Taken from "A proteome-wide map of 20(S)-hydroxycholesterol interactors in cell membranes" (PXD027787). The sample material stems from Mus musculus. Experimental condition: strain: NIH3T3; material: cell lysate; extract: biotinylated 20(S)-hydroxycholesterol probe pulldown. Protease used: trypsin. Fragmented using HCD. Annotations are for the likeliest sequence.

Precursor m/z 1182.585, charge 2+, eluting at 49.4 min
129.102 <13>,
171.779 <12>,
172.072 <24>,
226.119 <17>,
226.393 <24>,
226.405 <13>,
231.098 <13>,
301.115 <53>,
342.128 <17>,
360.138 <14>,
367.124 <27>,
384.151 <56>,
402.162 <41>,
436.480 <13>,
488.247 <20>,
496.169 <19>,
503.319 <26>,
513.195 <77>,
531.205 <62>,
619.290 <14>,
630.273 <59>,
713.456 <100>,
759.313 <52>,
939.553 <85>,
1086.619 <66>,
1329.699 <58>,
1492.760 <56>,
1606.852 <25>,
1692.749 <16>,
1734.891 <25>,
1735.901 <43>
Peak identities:
503.319 → y4
713.456 → y6 +PI
939.553 → y8 +PE
1086.619 → y9 +F
1329.699 → y11 +NE
1492.760 → y12 +Y
1734.891 → y14 +EL
172.072 → b1 +[+43.0058]-Q
301.115 → b2 +E
402.162 → b3 +T
531.205 → b4 +E
630.273 → b5 +V
759.313 → b6 +E
129.102 → y1-18
384.151 → b3-18
513.195 → b4-18
231.098 → int(ET)
342.128 → int(ETE-18)
360.138 → int(ETE)
1735.901 → y14 13C
Best match: [+43.0058]-QETEVELYNEFPEPIKLDK
P(correct): 90%
Other contenders: n/a
Cleavages seen: 12 of 18
Protein match: Ras-related protein Rab-7a (Rab7a, P51150)
Protein's organism: Mus musculus
Precursor neutral mass: 2363.155 Da
Residues the ladder does not order: N9-E10, P12-E13, P14-I15, K16-K19